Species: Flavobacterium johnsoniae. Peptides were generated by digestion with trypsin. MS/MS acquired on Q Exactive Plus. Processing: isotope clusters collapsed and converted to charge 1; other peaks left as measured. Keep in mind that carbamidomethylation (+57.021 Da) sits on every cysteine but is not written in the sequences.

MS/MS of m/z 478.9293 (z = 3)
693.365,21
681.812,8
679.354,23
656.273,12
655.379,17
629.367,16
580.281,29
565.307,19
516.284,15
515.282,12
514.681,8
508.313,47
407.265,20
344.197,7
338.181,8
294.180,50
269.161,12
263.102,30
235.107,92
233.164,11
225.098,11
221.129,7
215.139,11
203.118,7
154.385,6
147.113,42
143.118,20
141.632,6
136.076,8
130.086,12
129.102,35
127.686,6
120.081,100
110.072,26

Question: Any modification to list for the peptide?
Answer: No.

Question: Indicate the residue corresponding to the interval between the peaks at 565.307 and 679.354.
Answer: The distance between the peaks is 114.047, which fits the residue mass of asparagine (N), 114.043.

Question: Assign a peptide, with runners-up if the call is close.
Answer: LSHAGVNTFTLFK, confident, 99%

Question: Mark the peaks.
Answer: 110.07 (imm H) | 120.08 (imm F) | 129.10 (y1-H2O) | 130.09 (y1-NH3) | 147.11 (y1) | 215.14 (internal-TL) | 225.10 (internal-SH) | 294.18 (y2) | 338.18 (b3) | 407.27 (y3) | 508.31 (y4) | 565.31 (b6) | 655.38 (y5) | 679.35 (b7)

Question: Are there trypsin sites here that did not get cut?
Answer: None were missed.

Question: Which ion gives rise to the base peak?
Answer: The peak at m/z 120.081 belongs to imm F, i.e. the immonium ion of phenylalanine.

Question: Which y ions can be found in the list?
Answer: y1, y2, y3, y4 and y5.

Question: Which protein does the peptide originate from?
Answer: Nuclear transport factor 2 family protein (Fjoh_2739, A5FGA7), residues 116 to 128.